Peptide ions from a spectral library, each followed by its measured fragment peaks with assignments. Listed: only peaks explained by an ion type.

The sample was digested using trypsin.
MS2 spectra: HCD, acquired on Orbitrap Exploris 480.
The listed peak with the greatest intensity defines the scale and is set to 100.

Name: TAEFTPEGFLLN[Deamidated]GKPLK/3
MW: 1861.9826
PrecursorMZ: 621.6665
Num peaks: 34
102.05 14 imm E
120.08 35 imm F
129.10 21 y1-H2O
130.09 7 y1-NH3
145.10 100 a2
147.11 18 y1
155.08 6 b2-H2O
173.09 77 b2
199.11 11 internal-TP
201.09 9 internal-AE
211.14 5 internal-PL
221.13 7 internal-FT-CO
227.10 16 internal-PE
249.12 18 internal-FT
277.12 11 internal-EF
284.12 11 b3-H2O
302.13 27 b3
357.25 24 y3
431.19 8 b4-H2O
449.20 7 b4
532.24 9 b5-H2O
542.37 18 y5
550.25 6 b5
648.37 6 y12-H2O^2
707.90 19 y13^2
770.48 41 y7
815.36 5 b8-H2O
833.37 8 b8
845.95 8 y15^2
883.56 20 y8
962.43 5 b9-H2O
1087.65 18 y10
1216.68 8 y11
1313.75 27 y12
Certainty: fairly high